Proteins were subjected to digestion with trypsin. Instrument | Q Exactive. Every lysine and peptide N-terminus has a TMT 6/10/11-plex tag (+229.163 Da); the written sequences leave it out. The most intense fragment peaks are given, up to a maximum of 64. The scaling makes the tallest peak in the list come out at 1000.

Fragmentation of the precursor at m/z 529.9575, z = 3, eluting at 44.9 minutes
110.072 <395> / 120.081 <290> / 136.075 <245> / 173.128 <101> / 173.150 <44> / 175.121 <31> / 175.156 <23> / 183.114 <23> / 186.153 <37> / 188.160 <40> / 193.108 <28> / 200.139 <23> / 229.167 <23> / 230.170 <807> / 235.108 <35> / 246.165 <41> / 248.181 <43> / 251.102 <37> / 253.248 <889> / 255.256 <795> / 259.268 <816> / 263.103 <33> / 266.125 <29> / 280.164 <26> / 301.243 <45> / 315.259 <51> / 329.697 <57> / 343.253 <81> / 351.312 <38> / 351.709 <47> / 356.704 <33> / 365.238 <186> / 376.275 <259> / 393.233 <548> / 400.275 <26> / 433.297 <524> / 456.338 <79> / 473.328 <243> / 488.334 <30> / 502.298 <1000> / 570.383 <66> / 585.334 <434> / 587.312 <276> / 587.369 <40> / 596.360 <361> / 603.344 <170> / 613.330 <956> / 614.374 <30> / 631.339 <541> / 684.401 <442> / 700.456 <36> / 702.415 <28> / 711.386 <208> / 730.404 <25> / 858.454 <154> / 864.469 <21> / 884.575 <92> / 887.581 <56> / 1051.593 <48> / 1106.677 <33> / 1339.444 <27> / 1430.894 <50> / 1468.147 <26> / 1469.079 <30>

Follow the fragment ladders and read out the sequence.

Precursor neutral mass is 1586.851 Da (m/z 529.9575, charge state 3+).

y ladder (C-terminus first), start = water + proton (19.018):
y1 376.275: +357.257 = K(+229.16)
y2 433.297: +57.022 = G
y3 596.360: +163.063 = Y
y4 711.386: +115.026 = D
y5 858.454: +147.068 = F
Difference between MH+ and the last y ion: 729.40 = a gap (residues unknown)

The b series goes from the N-terminus, and its starting value is a proton (1.007):
b1 393.233: +392.226 = Y with the terminal +229.16
b3 631.339: +238.106 = a gap consistent with H + T
b4 730.404: +99.065 = V

Sequence with mass gaps: Y{238.106}VFDYGK.

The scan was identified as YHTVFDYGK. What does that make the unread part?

HT accounts for the 238.106 gap (calc. 238.107).
Peptide mass: 1586.850 Da (calculated).

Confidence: almost certain
Labelled peaks:
- 110.072: H immonium
- 120.081: F immonium
- 136.075: Y immonium
- 230.170: cleaved tag
- 235.108: internal FD-CO
- 263.103: internal FD
- 356.704: b_4-H2O^2
- 365.238: a_1
- 376.275: y_1
- 393.233: b_1
- 433.297: y_2
- 502.298: a_2
- 596.360: y_3
- 603.344: a_3
- 613.330: b_3-H2O
- 631.339: b_3
- 702.415: a_4
- 711.386: y_4
- 730.404: b_4
- 858.454: y_5